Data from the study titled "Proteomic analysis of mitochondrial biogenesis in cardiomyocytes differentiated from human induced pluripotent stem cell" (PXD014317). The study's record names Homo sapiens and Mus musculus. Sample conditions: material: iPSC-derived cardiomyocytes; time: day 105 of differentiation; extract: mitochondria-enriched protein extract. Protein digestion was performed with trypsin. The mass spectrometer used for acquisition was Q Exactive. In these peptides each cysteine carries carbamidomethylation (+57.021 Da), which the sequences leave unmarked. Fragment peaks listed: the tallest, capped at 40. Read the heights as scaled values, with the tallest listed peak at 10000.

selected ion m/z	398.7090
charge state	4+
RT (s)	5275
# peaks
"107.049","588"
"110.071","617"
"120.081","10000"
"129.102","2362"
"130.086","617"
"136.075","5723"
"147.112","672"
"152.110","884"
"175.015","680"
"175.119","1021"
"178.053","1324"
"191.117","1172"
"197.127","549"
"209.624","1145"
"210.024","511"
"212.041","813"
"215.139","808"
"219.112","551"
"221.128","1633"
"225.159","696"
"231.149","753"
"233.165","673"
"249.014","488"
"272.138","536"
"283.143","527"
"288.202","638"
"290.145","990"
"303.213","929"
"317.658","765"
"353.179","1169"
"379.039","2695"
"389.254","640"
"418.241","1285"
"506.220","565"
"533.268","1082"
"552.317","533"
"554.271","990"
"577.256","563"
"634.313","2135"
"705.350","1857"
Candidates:
* KLFYSTFATDDRK	99%
PTMs: none; Chemical formula: C73H110N18O22; Error: +1.7 ppm; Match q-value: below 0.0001; Order not fixed by the main ion series: K1-F3, S5-F7
Fragment assignments: 147.112 is y1, 303.213 is y2, 152.110 is y2 2+, 418.241 is y3, 209.624 is y3 2+, 533.268 is y4, 634.313 is y5, 317.658 is y5 2+, 705.350 is y6, 353.179 is y6 2+, 389.254 is b3, 552.317 is b4, 129.102 is y1-H2O, 130.086 is y1-NH3, 225.159 is b2-NH3, 191.117 is internal FA-CO, 219.112 is internal FA, 120.081 is immonium F, 136.075 is immonium Y